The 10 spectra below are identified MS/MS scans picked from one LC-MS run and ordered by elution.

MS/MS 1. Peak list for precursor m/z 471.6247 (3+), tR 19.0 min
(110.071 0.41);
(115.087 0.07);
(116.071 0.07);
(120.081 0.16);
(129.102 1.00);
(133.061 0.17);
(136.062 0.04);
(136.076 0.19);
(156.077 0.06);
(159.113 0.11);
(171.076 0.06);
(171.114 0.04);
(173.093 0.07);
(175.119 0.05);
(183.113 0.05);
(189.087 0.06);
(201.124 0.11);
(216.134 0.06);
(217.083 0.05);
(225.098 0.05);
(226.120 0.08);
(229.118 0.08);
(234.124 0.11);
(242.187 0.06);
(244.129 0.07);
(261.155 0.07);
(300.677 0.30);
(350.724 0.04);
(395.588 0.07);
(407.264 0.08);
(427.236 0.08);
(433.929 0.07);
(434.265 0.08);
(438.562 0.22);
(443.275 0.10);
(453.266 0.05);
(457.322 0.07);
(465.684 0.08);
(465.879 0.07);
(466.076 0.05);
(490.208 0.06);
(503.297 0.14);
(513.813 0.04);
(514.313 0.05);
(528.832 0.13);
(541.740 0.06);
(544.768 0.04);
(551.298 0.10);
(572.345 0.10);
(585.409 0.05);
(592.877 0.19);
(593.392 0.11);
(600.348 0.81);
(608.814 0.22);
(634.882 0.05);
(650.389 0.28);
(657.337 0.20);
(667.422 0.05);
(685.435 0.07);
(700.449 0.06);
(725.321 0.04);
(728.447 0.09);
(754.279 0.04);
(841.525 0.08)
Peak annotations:
600.348  y6
300.677  y6++
650.389  y12++
592.877  y11++
503.297  y5
528.832  y10++
201.124  a2
572.345  b5
728.447  y7
229.118  b2
407.264  b7++
434.265  y12+++ isotope
841.525  y8
433.929  y12+++
685.435  b6
395.588  y11+++
667.422  b6-H2O
171.114  y2-H2O
Leading candidate: LDKSKLKPGTRVA
Confidence: almost certain, 99%

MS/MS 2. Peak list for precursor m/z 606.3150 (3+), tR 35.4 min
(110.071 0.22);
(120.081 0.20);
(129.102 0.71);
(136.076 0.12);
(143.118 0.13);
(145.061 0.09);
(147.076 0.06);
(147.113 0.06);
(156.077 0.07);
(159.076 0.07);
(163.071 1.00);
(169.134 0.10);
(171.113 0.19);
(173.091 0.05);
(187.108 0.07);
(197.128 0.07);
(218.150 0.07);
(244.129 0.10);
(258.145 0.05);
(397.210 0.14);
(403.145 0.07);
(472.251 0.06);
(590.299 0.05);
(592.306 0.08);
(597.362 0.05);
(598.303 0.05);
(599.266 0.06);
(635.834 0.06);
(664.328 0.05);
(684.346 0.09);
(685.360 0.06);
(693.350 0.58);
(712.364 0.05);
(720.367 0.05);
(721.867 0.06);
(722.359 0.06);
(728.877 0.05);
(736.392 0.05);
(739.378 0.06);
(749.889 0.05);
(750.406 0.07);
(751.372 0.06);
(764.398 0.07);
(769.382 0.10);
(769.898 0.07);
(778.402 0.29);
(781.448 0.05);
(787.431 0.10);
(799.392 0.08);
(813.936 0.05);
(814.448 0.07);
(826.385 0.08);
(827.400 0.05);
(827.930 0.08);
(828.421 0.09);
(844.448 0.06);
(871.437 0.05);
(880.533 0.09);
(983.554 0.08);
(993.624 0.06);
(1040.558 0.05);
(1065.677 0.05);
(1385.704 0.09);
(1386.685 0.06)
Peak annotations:
163.071  y2
693.350  b14++
778.402  b16++
171.113  b2
143.118  a2
787.431  b8
169.134  int. PV-CO
244.129  y3-H2O
684.346  b14-H2O++
145.061  y2-H2O
1385.704  b14
983.554  b10
827.930  b17++
197.128  int. PV
403.145  int. SAED
187.108  int. VS
159.076  int. AS
635.834  b13++
599.266  int. PVSAED
258.145  b3
749.889  b15++
664.328  y14-NH3++
Leading candidate: VASSKKGEPVSAEDLGVSG
Confidence: almost certain, 99%

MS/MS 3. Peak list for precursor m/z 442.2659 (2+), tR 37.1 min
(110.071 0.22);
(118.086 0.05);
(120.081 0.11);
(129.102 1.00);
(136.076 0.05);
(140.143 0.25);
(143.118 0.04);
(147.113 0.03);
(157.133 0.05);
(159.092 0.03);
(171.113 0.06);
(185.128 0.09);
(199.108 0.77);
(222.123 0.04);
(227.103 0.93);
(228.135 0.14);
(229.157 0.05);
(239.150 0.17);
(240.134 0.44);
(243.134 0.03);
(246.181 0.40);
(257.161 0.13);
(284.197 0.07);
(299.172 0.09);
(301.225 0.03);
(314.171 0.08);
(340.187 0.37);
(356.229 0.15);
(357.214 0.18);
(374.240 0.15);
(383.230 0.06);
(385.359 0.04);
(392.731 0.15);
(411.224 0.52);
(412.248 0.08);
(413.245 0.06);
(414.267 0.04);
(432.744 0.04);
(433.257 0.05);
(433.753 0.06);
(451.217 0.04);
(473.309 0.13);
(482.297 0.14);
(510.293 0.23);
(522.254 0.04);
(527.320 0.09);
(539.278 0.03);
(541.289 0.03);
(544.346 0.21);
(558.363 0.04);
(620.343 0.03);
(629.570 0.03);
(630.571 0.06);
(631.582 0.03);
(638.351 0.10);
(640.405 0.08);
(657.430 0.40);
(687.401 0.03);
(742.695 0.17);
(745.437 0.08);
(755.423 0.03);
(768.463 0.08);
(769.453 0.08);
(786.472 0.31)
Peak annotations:
227.103  b2
199.108  a2
411.224  b4
246.181  y2
657.430  y6
340.187  b3
786.472  y7
510.293  b5
544.346  y5
357.214  y3-NH3
374.240  y3
356.229  y3-H2O
482.297  a5
228.135  int. VQ
473.309  y4
257.161  int. QK
638.351  b6
527.320  y5-NH3
185.128  int. LA
299.172  int. AVQ
640.405  y6-NH3
314.171  int. ELA
768.463  y7-H2O
284.197  int. LAV
171.113  int. AV
433.753  parent-NH3++
383.230  a4
433.257  parent-H2O++
118.086  y1
157.133  int. LA-CO
229.157  y2-NH3
143.118  int. AV-CO
243.134  int. EL
620.343  b6-H2O
Leading candidate: PELAVQKV
Confidence: almost certain, 99%

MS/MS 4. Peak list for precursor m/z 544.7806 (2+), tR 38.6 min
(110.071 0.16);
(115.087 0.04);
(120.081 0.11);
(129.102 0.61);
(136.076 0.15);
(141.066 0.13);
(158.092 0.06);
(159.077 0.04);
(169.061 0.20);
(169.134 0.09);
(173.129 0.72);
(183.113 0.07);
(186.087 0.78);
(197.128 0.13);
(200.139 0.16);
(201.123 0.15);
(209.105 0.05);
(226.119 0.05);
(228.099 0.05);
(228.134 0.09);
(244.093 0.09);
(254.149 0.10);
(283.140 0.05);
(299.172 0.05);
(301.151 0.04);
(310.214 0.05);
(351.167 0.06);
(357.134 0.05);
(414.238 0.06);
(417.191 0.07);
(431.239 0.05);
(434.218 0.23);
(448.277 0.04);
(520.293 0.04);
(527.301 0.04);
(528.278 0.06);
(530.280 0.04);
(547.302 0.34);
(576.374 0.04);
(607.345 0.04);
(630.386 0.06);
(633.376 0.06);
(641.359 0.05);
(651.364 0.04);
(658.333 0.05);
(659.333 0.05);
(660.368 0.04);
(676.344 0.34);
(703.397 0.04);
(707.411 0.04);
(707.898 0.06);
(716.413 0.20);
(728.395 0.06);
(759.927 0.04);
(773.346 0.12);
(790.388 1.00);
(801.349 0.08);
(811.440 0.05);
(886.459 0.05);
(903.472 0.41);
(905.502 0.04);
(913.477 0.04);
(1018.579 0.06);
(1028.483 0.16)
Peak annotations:
790.388  y6
186.087  b2
903.472  y7
676.344  y5
547.302  y4
434.218  y3
169.061  b2-NH3
200.139  int. NI-CO
228.134  int. NI
244.093  int. NE
417.191  y3-NH3
158.092  a2
299.172  b3
811.440  b7
658.333  y5-H2O
530.280  y4-NH3
Leading candidate: ANINEIRQM
Confidence: almost certain, 99%

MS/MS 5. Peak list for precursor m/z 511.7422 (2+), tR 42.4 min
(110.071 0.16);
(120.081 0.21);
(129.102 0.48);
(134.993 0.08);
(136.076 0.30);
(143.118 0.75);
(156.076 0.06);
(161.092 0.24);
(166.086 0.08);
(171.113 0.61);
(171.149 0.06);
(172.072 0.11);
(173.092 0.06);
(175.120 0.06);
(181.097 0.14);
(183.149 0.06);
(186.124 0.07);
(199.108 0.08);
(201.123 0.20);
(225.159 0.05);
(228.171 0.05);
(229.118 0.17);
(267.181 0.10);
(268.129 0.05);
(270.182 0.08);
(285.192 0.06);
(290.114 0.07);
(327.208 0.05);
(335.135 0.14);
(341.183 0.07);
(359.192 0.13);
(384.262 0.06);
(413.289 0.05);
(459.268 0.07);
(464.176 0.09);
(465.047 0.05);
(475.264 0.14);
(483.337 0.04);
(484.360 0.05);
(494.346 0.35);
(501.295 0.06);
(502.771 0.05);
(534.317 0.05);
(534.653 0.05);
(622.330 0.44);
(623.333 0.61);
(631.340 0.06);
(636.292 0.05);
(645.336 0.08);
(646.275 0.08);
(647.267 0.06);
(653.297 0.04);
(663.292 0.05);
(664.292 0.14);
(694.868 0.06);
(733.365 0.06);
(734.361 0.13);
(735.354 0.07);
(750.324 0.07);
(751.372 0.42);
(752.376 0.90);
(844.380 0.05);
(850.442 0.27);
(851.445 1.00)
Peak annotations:
136.076  imm. Y
161.092  y2
664.292  b6
335.135  b3
359.192  y4
172.072  b2
464.176  b4
341.183  y4-H2O
647.267  b6-NH3
844.380  b8-H2O
Leading candidate: NGYELSPTAA
Confidence: highly likely, 90%
Probable second peptide in the scan: AVVEFSRNV/2 at m/z 510.78, with b2 171.113, b3 270.182, y4 475.264, y5 622.330, y6 751.372, y7 850.442

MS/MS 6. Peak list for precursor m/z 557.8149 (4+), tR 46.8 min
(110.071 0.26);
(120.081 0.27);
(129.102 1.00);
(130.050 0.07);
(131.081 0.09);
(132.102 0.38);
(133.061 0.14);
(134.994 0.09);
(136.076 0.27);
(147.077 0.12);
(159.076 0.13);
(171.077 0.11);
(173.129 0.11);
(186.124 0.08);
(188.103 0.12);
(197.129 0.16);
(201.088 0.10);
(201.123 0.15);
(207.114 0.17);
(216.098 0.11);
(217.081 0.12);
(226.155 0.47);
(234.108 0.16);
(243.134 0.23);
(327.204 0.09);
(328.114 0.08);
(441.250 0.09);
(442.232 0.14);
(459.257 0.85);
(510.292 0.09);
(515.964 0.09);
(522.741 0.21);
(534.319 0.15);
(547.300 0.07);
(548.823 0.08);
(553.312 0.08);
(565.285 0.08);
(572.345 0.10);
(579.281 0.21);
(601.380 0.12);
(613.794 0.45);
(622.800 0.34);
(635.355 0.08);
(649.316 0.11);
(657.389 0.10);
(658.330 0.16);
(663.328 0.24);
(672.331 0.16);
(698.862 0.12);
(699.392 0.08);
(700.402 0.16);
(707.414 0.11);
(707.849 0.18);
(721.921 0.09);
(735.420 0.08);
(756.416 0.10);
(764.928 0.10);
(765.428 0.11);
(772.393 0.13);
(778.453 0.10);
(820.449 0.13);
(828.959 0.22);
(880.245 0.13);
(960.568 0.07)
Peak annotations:
459.257  y4
136.076  imm. Y
828.959  b14++
700.402  y6
234.108  y2
133.061  y1
442.232  y4-NH3
820.449  b14-NH3++
217.081  y2-NH3
601.380  b10++
188.103  a2
765.428  b13++ isotope
707.414  b12++
216.098  b2
764.928  b13++
572.345  y5
756.416  b13-NH3++
327.204  int. PKT
510.292  b13+++
441.250  y4-H2O
553.312  parent-H2O++++
328.114  int. PDD
960.568  b8
Leading candidate: NTYKRLAIKLPDDQIPKTN
Confidence: almost certain, 99%

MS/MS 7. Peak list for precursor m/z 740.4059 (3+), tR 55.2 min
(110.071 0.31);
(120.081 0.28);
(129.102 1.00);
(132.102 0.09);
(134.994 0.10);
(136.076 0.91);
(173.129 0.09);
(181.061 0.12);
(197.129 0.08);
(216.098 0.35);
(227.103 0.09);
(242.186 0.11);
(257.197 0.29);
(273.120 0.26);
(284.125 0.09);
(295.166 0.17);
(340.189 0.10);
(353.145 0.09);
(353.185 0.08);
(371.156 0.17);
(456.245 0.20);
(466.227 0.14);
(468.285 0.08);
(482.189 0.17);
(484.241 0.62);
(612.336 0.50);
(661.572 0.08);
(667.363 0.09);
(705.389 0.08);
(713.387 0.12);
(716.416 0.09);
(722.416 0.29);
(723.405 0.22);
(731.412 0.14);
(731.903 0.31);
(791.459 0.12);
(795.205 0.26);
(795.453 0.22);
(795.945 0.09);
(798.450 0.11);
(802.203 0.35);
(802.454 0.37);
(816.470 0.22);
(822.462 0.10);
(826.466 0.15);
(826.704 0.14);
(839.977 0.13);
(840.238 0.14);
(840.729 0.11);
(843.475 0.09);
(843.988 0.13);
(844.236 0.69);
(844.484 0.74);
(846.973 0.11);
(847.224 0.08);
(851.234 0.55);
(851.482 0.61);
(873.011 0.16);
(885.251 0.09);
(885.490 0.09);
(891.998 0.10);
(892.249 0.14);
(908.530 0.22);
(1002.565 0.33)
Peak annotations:
216.098  b2
1002.565  y19++
273.120  b3
816.470  y15++
908.530  y17++
873.011  y16++
791.459  y7
716.416  y13++
132.102  y1
Leading candidate: SQGMALSLGDKINLSQKKTSI
Confidence: highly likely, 90%

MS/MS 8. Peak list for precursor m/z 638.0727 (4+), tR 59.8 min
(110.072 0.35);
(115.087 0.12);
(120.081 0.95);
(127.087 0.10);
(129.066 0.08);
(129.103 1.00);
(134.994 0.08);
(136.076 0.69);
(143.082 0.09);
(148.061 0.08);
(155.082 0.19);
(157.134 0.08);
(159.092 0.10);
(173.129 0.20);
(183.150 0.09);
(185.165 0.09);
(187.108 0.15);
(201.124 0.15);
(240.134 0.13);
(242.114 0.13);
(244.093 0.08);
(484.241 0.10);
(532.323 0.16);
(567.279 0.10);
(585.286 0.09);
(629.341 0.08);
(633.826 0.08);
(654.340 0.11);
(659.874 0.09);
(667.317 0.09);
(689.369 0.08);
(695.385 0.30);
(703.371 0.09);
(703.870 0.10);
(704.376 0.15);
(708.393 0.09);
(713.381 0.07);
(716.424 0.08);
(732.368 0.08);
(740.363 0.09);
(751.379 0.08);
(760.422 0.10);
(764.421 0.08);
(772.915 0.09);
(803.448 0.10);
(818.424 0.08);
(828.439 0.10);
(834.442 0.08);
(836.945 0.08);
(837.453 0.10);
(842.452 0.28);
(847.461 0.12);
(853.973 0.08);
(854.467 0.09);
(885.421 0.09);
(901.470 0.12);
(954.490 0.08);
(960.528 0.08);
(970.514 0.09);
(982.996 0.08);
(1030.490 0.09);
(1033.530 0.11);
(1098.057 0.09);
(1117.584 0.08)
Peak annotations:
129.103  y1-H2O
120.081  imm. F
136.076  imm. Y
695.385  y5
842.452  y6
173.129  int. SI-CO
155.082  b2
532.323  y4
201.124  int. SI
242.114  b3
901.470  y14++
1033.530  y16++
828.439  y13-NH3++
127.087  a2
567.279  b6-H2O
484.241  b5
837.453  y13++ isotope
585.286  b6
667.317  b12++
708.393  y11++
970.514  y7
772.915  y12++
1098.057  y17++
633.826  parent-NH3++++
1117.584  y8
836.945  y13++
982.996  y15++
732.368  y17+++
Leading candidate: PGSIETYEQEKAVFQFYQRTK
Confidence: almost certain, 99%

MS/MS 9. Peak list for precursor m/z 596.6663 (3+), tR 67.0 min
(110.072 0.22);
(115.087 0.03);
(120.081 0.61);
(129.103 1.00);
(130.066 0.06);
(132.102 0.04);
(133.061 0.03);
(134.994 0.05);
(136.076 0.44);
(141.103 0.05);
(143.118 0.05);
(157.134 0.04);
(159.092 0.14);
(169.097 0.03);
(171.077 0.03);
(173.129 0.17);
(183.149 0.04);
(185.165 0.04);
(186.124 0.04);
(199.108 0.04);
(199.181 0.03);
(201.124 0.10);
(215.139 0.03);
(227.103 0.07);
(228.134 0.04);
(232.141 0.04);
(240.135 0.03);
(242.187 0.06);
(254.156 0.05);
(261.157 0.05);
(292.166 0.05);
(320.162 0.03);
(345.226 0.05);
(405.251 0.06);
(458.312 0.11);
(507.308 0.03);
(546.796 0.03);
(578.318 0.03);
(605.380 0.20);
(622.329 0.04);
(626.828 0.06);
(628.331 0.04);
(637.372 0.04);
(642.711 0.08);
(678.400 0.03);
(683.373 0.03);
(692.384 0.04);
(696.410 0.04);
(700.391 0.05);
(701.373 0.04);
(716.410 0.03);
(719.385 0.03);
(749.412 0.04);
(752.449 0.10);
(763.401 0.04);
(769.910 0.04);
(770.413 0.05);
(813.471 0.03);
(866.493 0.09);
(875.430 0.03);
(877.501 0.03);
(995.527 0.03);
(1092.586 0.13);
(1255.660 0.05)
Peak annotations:
120.081  imm. F
136.076  imm. Y
605.380  y5
1092.586  y9
458.312  y4
752.449  y6
866.493  y7
227.103  int. PE
242.187  int. KI
405.251  b3
292.166  b2
345.226  y3
770.413  b12-NH3++
1255.660  y10
199.108  int. PE-CO
628.331  y10++
232.141  y2
692.384  y11++
696.410  b5
678.400  b5-H2O
546.796  y9++
995.527  y8
683.373  y11-H2O++
Leading candidate: YKIKYPENFFLLRG
Confidence: almost certain, 99%

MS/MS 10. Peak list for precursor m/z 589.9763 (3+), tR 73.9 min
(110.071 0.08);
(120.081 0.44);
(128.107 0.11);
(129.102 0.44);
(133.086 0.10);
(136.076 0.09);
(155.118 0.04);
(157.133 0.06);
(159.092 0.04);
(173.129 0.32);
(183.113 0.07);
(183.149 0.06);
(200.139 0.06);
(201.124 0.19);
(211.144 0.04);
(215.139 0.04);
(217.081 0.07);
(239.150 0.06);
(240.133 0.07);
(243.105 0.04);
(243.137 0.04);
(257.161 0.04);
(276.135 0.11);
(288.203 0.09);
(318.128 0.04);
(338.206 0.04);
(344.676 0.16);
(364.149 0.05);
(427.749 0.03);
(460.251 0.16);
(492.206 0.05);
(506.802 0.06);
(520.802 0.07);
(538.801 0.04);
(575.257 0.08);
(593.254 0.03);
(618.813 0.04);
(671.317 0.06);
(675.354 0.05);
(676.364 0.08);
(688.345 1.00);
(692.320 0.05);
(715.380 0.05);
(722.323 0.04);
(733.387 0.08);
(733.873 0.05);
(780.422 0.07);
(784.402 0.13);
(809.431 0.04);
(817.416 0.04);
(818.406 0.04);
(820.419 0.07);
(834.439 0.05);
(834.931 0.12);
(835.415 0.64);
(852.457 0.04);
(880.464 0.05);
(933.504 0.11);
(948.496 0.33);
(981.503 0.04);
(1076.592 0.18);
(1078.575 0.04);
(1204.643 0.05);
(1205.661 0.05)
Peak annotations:
688.345  y6
835.415  y7
120.081  imm. F
948.496  y8
173.129  a2
201.124  b2
1076.592  y9
344.676  y6++
460.251  y4
784.402  y13++
834.931  y14++
276.135  int. FQ
933.504  b8
288.203  y2
676.364  y11++
183.113  b2-H2O
820.419  b7
217.081  int. TD
671.317  y6-NH3
492.206  int. TDFQ
364.149  int. TDF
733.873  y12++
692.320  b6
1204.643  y10
257.161  int. QK
318.128  int. TTD
538.801  y9++
Leading candidate: VTTDFQKIFPMGDRL
Confidence: almost certain, 99%

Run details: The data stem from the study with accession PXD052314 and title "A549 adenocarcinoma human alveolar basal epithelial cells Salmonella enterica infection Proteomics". The study covers Escherichia coli and Homo sapiens. The study asks whether proteasome-derived peptides act as antimicrobial defense peptides and how proteasome composition changes during bacterial infection. A549 lung epithelial cells were infected with Salmonella enterica for 1 or 4 hours in triplicate and analysed by whole-cell shotgun proteomics, peptidomics of proteasome-derived peptides (MAPP) and proteasome pull-down proteomics. Conditions of this sample: strain: A549; material: cells. These are peptides measured without any protease digest. Acquisition details: instrument Orbitrap Exploris 480, fragmentation HCD.